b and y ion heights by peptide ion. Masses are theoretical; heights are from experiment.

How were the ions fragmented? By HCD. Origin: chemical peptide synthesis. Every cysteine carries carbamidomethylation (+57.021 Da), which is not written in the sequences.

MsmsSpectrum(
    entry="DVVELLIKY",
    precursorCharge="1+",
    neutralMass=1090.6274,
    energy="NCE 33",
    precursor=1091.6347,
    mass=np.array([215.103, 310.176, 314.171, 423.260, 443.214, 556.298, 669.382]),
    height=np.array([14, 23, 30, 13, 100, 100, 50]),
    label=["b2", "y2", "b3", "y3", "b4", "b5", "b6"]
)

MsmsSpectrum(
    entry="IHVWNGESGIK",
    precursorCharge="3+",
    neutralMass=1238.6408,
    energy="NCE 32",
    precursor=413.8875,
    mass=np.array([147.113, 202.629, 251.150, 260.197, 268.653, 317.218, 325.674, 350.219, 354.185, 404.250, 533.293, 536.298, 590.314, 650.341, 704.357, 707.362]),
    height=np.array([93, 5, 95, 19, 4, 37, 4, 85, 3, 100, 15, 7, 32, 5, 6, 14]),
    label=["y1", "y4²⁺", "b2", "y2", "b4²⁺", "y3", "b5²⁺", "b3", "b6²⁺", "y4", "y5", "b4", "y6", "b5", "y7", "b6"]
)

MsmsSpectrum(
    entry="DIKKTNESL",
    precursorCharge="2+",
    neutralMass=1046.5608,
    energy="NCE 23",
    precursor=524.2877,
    mass=np.array([132.102, 219.134, 229.118, 348.177, 357.213, 410.232, 415.224, 458.740, 462.219, 466.774, 485.308, 563.267, 586.356, 691.362, 700.399, 819.457, 829.441, 916.473]),
    height=np.array([4, 16, 15, 2, 1, 33, 9, 27, 1, 100, 2, 2, 2, 12, 2, 21, 7, 2]),
    label=["y1", "y2", "b2", "y3", "b3", "y7²⁺", "b7²⁺", "b8²⁺", "y4", "y8²⁺", "b4", "y5", "b5", "y6", "b6", "y7", "b7", "b8"]
)